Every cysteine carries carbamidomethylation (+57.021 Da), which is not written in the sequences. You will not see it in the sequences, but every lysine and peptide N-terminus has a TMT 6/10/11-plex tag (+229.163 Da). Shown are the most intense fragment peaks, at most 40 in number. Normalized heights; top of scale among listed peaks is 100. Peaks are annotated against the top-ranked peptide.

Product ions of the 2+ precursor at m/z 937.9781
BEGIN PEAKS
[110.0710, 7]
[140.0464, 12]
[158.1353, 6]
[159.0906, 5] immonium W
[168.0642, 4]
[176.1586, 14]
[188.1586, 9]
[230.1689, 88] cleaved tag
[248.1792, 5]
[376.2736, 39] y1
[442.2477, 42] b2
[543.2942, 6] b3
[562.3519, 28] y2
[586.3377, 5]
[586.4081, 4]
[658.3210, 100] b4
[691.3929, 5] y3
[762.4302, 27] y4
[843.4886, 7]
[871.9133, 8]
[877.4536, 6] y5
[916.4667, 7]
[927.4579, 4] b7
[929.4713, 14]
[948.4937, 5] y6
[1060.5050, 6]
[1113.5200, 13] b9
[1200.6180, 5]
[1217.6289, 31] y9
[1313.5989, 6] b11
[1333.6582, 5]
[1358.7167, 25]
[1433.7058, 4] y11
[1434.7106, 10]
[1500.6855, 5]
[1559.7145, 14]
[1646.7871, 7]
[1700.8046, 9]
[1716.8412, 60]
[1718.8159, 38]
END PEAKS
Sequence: PDTDPTAADAEWK
ID confidence: 0.99
Alternatives: none
Modifications: only the fixed ones
Monoisotopic mass: 1873.9464 Da
Error: -2.5 ppm
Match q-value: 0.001
Protein: Calponin-homology (CH) domain-containing protein (NEMVEDRAFT_v1g239614, A7RNL3)
Location: 352-364
Termini: one end was not made by the enzyme
Stretches of unproven order: P1-D2, P5-A7

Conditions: Organism of origin: Nematostella vectensis. The sample: material: decellularized mesoglea (extracellular matrix). Digestion: trypsin. Analysis was carried out on Q Exactive.